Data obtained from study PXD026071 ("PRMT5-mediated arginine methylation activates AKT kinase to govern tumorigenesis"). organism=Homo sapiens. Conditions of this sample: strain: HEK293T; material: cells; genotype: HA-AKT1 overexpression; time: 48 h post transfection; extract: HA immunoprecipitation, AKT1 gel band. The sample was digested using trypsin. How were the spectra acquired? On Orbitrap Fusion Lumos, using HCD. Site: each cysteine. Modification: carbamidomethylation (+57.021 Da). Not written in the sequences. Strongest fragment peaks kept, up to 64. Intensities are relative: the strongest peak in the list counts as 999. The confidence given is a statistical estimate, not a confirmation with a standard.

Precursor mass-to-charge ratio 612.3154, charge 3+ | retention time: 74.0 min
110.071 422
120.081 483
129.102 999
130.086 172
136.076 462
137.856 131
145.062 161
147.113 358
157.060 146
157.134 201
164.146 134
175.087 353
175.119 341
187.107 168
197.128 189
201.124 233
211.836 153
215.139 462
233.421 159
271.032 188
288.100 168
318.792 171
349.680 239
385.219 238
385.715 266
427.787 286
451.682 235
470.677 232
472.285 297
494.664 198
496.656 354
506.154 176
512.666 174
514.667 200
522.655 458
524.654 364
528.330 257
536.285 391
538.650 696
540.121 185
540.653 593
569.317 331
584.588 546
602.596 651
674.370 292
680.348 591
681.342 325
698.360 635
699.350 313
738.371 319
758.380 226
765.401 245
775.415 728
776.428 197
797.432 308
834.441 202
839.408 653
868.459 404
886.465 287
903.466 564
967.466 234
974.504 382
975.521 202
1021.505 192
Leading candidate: ELGRNQVAQTW[+15.9949]TM[+15.9949]LR (prob. 0.90)
Modifications: oxidation on W11 and oxidation on M13 | Formula: C77H127N25O25S | Explained intensity: 33% | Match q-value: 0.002 | Source protein: GATOR2 complex protein WDR24 (WDR24, Q96S15) | Protein positions: 439-453 | Species: Homo sapiens | Stretches of unproven order: E1-Q6, T12-L14
Fragment assignments:
110.071 422 none
120.081 483 none
129.102 999 none
130.086 172 none
136.076 462 none
137.856 131 none
145.062 161 none
147.113 358 none
157.060 146 none
157.134 201 none
164.146 134 none
175.087 353 none
175.119 341 y1
187.107 168 none
197.128 189 none
201.124 233 none
211.836 153 none
215.139 462 a2
233.421 159 none
271.032 188 none
288.100 168 none
318.792 171 none
349.680 239 b6 2+
385.219 238 none
385.715 266 none
427.787 286 none
451.682 235 none
470.677 232 none
472.285 297 y4-CH4SO
494.664 198 none
496.656 354 none
506.154 176 none
512.666 174 none
514.667 200 none
522.655 458 none
524.654 364 none
528.330 257 none
536.285 391 y4
538.650 696 none
540.121 185 none
540.653 593 none
569.317 331 none
584.588 546 none
602.596 651 none
674.370 292 none
680.348 591 b6-H2O
681.342 325 b6-NH3
698.360 635 b6
699.350 313 none
738.371 319 y5
758.380 226 none
765.401 245 none
775.415 728 y6-CH4SO
776.428 197 none
797.432 308 b7
834.441 202 none
839.408 653 y6
868.459 404 b8
886.465 287 none
903.466 564 y7-CH4SO
967.466 234 y7
974.504 382 y8-CH4SO
975.521 202 none
1021.505 192 none